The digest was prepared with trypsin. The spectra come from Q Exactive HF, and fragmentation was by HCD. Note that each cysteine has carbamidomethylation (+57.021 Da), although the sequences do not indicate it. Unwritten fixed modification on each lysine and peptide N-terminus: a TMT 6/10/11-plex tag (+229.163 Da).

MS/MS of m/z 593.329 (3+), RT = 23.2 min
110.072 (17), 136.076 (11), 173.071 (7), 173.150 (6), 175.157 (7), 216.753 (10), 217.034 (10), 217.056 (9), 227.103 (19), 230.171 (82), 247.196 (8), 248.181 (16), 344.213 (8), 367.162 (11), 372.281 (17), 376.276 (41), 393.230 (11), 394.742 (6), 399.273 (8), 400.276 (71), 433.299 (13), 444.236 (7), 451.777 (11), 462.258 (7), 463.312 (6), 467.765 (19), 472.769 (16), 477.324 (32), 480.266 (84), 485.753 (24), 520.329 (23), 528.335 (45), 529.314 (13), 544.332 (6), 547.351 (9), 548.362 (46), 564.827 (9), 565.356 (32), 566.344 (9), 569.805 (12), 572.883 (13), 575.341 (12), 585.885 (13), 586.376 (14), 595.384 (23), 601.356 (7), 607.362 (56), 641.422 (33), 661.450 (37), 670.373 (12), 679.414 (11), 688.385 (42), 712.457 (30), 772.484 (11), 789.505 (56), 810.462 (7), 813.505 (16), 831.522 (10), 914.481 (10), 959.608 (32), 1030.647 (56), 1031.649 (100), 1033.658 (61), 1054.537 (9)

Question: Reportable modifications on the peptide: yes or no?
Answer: No modification to report.

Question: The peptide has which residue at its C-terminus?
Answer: K = lysine.

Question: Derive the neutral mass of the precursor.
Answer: Multiplying (m/z − 1.00728) by 3 gives a neutral mass of 1776.965 Da.

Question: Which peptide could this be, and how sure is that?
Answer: GGVTGSPEASVSGSK
Confidence: almost certain
Competing matches: none

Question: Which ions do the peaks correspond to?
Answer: 230.171 whole tag | 344.213 b2 | 376.276 y1 | 463.312 y2 | 520.329 y3 | 544.332 b4 | 601.356 b5 | 607.362 y4 | 670.373 b6-H2O | 688.385 b6 | 914.481 b8 | 1054.537 b10-H2O

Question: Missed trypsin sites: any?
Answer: Missed sites: 0.